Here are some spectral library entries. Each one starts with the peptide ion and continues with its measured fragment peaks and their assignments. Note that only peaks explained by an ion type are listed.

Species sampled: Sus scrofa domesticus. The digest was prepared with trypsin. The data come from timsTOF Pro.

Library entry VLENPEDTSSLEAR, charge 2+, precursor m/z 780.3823
213.161 ... 5.6% b2 | 342.132 ... 5.0% internal PED
342.199 ... 20.8% b3 | 375.200 ... 11.1% y3
456.244 ... 59.4% b4 | 488.284 ... 15.5% y4
544.259 ... 6.1% y10-NH3++ | 552.760 ... 53.5% y10++
600.773 ... 6.7% y11-H2O++ | 609.783 ... 45.7% y11++
662.345 ... 45.2% y6 | 665.802 ... 8.7% y12-NH3++
674.307 ... 11.9% y12++ | 730.842 ... 6.0% y13++
771.378 ... 7.7% prec-H2O++ | 771.869 ... 60.4% prec-NH3++
878.439 ... 18.3% y8 | 1007.461 ... 17.5% y9
1104.517 ... 100.0% y10 | 1218.568 ... 27.2% y11
1347.610 ... 5.6% y12
Chance of being right: 0.99

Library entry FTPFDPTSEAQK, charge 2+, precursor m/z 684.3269
221.128 ... 2.1% a2 | 360.154 ... 7.2% internal PFD
415.180 ... 3.7% internal PTSE | 461.206 ... 3.8% internal TPFD
551.272 ... 1.9% y10-H2O++ | 560.269 ... 100.0% y10++
608.270 ... 3.3% b5 | 610.796 ... 10.9% y11++
663.331 ... 6.8% y6 | 675.322 ... 7.7% prec-H2O++
760.384 ... 58.3% y7 | 875.407 ... 29.4% y8
1022.475 ... 12.6% y9 | 1119.534 ... 23.7% y10
Chance of being right: 0.99

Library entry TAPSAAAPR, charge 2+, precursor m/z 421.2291
255.147 ... 3.1% y2-NH3 | 272.174 ... 2.6% y2
301.153 ... 1.7% internal SAAA | 335.188 ... 35.1% y7++
343.205 ... 2.4% y3 | 412.221 ... 1.5% prec-H2O++
414.244 ... 10.7% y4 | 485.282 ... 55.4% y5
572.316 ... 100.0% y6 | 669.367 ... 86.5% y7
Chance of being right: 0.99